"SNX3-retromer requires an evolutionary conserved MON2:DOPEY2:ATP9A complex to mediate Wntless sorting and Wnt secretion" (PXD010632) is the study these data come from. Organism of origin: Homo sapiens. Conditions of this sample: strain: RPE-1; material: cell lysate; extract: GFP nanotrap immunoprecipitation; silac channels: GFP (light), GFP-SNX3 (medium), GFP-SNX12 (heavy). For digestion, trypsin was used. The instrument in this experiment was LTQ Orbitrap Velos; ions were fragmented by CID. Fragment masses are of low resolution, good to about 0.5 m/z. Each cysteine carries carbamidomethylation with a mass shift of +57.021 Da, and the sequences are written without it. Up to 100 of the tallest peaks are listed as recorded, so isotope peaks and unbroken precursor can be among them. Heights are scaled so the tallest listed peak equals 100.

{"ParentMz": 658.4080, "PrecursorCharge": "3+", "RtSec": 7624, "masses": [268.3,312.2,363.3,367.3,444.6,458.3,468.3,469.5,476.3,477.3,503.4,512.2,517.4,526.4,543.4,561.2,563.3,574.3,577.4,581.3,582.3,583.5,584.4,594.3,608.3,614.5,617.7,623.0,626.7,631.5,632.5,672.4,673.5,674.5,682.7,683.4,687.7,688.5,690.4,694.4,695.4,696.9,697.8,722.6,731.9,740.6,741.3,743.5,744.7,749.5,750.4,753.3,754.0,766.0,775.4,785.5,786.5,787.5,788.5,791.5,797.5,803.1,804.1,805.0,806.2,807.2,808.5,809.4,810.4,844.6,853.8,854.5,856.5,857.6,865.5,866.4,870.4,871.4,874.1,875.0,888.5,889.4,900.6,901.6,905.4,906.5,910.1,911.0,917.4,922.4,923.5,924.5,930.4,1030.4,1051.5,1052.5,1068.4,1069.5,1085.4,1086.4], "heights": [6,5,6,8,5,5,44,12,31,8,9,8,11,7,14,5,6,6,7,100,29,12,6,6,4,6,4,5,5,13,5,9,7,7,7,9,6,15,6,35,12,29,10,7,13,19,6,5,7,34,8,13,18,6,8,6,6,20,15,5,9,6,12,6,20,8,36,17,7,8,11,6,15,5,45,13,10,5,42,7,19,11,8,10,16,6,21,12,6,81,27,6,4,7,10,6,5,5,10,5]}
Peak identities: y5 (581.3); y8 (922.4); y4 (468.3); y15^2 (874.1); y7 (808.5); y6 (694.4); y13^2 (749.5); b4 (476.3); b12^2 (696.9); y5 iso1 (582.3); y8 iso1 (923.5); b16^2 (910.1); y14^2 (806.2); b7 (787.5); b8 (888.5); y7 iso1 (809.4); y9^2 (543.4); b13^2 (753.3); b14^2 (804.1); y6 iso1 (695.4); b9-H2O^2 (517.4); b8 iso1 (889.4); b15^2 (853.8); y9 (1085.4); b9 (1051.5); b6 (672.4); b4 iso1 (477.3); b15-H2O^2 (844.6); y3 (367.3); b9^2 (526.4); b3 (363.3); y5-H2O (563.3); b9 iso1 (1052.5); y9 iso1 (1086.4); b4-H2O (458.3)
Match: LLK(+8)IPVDTYNNILTVLK(+8) - 99%
Modifications: a heavy SILAC label on K3 and a heavy SILAC label on K17; Calculated mass: 1972.1943 Da; Precursor error: +4.0 ppm; From protein: Vacuolar protein sorting-associated protein 35 (VPS35, Q96QK1); Taxon: Homo sapiens; Precursor neutral mass: 1972.202 Da